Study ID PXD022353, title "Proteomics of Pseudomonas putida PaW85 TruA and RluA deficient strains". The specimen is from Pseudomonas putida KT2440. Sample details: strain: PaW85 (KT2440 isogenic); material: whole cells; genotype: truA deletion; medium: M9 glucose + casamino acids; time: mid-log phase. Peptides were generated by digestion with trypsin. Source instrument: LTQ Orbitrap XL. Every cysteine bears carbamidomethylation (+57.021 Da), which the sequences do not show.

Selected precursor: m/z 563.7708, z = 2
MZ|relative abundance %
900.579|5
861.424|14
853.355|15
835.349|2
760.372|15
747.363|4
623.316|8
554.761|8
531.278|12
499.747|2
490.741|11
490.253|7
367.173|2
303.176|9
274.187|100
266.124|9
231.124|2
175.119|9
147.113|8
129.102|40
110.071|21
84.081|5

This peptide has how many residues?
A total of 10 residues.

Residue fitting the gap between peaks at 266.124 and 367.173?
The gap comes to 101.049. The residue that fits is threonine (T), residue mass 101.048.

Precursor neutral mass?
It comes to 1125.527 Da, via (m/z − 1.00728) × 2.

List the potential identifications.
AGHTHYADVR (almost certain, 99%)

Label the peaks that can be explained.
imm H at 110.071; y1 at 175.119; b3 at 266.124; y2 at 274.187; b4 at 367.173; y8-H2O++ at 490.741; y8++ at 499.747; precursor-H2O++ at 554.761; y5 at 623.316; y6 at 760.372; b8-H2O at 835.349; b8 at 853.355; y7 at 861.424

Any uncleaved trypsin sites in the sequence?
No.